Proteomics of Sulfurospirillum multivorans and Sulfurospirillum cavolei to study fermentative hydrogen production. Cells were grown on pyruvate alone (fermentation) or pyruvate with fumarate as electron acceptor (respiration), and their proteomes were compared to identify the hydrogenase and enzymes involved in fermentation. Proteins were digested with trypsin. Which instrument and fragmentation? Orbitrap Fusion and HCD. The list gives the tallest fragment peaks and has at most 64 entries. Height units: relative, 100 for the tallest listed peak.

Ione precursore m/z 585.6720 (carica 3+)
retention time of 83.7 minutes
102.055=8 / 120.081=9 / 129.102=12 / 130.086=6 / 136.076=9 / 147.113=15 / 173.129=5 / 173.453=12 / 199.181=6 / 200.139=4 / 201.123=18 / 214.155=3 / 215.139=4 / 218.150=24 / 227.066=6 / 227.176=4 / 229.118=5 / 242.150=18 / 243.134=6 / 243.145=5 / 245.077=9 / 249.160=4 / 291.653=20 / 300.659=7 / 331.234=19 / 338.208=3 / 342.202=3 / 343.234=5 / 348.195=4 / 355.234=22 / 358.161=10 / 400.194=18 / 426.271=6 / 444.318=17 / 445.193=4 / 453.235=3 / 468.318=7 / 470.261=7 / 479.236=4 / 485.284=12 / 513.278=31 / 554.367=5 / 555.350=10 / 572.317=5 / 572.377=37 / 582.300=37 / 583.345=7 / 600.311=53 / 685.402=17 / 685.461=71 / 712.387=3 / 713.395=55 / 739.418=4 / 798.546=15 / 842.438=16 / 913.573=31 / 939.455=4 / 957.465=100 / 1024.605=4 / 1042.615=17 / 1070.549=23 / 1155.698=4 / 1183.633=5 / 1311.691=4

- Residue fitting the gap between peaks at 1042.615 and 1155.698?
  Difference 113.083, in line with leucine or isoleucine (L/I) (residue mass 113.084).

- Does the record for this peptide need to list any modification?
  No.

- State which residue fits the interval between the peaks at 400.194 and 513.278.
  Peak-to-peak difference 113.084; matches leucine or isoleucine (L/I), residue mass 113.084.

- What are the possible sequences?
  RENISLEDIIQIIAK (99%)

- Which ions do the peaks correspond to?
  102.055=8 E immonium / 120.081=9 none / 129.102=12 y1-H2O / 130.086=6 y1-NH3 / 136.076=9 none / 147.113=15 y1 / 173.129=5 none / 173.453=12 none / 199.181=6 internal II-CO / 200.139=4 y2-H2O / 201.123=18 y2-NH3 / 214.155=3 internal IQ-CO / 215.139=4 internal LE-CO / 218.150=24 y2 / 227.066=6 internal ED-H2O / 227.176=4 internal II / 229.118=5 internal DI / 242.150=18 internal IQ / 243.134=6 internal LE / 243.145=5 none / 245.077=9 internal ED / 249.160=4 none / 291.653=20 b5-H2O++ / 300.659=7 b5++ / 331.234=19 y3 / 338.208=3 none / 342.202=3 internal DII / 343.234=5 y6++ / 348.195=4 b6-H2O++ / 355.234=22 internal IIQ / 358.161=10 internal LED / 400.194=18 b3 / 426.271=6 internal QIIA / 444.318=17 y4 / 445.193=4 internal SLED / 453.235=3 none / 468.318=7 internal IIQI / 470.261=7 internal DIIQ / 479.236=4 b8++ / 485.284=12 a4 / 513.278=31 b4 / 554.367=5 none / 555.350=10 y5-NH3 / 572.317=5 a5 / 572.377=37 y5 / 582.300=37 b5-H2O / 583.345=7 none / 600.311=53 b5 / 685.402=17 a6 / 685.461=71 y6 / 712.387=3 none / 713.395=55 b6 / 739.418=4 none / 798.546=15 y7 / 842.438=16 b7 / 913.573=31 y8 / 939.455=4 b8-H2O / 957.465=100 b8 / 1024.605=4 y9-H2O / 1042.615=17 y9 / 1070.549=23 b9 / 1155.698=4 y10 / 1183.633=5 b10 / 1311.691=4 b11

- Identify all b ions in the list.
  b3, b4, b5, b6, b7, b8, b9, b10 and b11.

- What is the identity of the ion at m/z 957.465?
  The peak at m/z 957.465 is assigned to b8, which represents the first 8 residues (RENISLED), charge 1+.